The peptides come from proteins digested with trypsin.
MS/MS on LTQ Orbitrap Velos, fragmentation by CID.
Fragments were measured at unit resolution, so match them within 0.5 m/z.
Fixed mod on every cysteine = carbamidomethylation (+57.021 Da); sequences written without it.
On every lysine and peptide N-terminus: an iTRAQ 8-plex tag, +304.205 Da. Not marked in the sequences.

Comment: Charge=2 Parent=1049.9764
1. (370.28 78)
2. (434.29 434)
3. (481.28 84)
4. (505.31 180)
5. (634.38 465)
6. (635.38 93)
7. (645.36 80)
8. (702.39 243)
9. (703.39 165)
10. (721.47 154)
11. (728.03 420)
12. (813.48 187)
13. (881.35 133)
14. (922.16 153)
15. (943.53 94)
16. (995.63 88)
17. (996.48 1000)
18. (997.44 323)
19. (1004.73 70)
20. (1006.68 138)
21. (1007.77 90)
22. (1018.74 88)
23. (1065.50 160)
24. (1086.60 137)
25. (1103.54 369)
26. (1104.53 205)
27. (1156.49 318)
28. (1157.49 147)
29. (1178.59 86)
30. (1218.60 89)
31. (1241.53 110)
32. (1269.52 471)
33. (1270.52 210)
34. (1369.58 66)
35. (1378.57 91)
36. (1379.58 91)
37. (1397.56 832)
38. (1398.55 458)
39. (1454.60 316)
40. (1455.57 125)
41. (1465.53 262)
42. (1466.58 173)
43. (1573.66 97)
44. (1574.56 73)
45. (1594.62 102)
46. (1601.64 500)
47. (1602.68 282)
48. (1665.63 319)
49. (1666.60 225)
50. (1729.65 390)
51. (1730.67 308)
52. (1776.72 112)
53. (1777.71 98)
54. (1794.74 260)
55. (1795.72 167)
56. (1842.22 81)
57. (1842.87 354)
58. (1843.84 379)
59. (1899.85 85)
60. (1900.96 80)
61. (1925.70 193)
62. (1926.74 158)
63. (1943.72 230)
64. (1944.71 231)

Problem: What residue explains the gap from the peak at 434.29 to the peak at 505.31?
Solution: Measured gap 71.02 versus residue mass 71.04: a match to alanine (A).

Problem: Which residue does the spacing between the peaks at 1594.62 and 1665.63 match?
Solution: The separation is 71.01, consistent with alanine (A) at residue mass 71.04.

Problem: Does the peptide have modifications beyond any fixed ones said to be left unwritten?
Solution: No modification to report.

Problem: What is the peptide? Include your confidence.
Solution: EAESCDCLQGFQLTH
Confidence in the match: 0.99

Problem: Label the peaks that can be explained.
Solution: 370.28: y3 +LTH; 645.36: y5 +FQ; 702.39: y6 +G; 943.53: y8 +LQ; 1103.54: y9 +C; 1218.60: y10 +D; 1378.57: y11 +C; 1465.53: y12 +S; 1594.62: y13 +E; 1665.63: y14 +A; 434.29: b1 +E; 505.31: b2 +A; 634.38: b3 +E; 721.47: b4 +S; 881.35: b5 +C; 996.48: b6 +D; 1156.49: b7 +C; 1269.52: b8 +L; 1397.56: b9 +Q; 1454.60: b10 +G; 1601.64: b11 +F; 1729.65: b12 +Q; 1842.87: b13 +L; 1943.72: b14 +T; 481.28: y4-NH3; 1379.58: b9-H2O; 1241.53: a8; 1369.58: a9; 1573.66: a11; 635.38: b3 13C; 997.44: b6 13C; 1104.53: y9 13C; 1157.49: b7 13C; 1270.52: b8 13C; 1398.55: b9 13C; 1455.57: b10 13C; 1466.58: y12 13C; 1602.68: b11 13C; 1666.60: y14 13C; 1730.67: b12 13C; 1843.84: b13 13C; 1944.71: b14 13C

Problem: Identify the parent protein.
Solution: Tubulin beta-4B chain (Tubb4b, Q6P9T8, Rattus norvegicus), residues 123 to 137; the same sequence is also encoded elsewhere (other genes: 3).

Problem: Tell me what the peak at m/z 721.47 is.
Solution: For m/z 721.47, the assignment is b4: the first 4 residues (EAES), charge 1+.

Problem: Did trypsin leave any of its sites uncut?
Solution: Missed cleavages: none.

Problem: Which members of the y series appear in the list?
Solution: y3, y5, y6, y8, y9, y10, y11, y12, y13 and y14.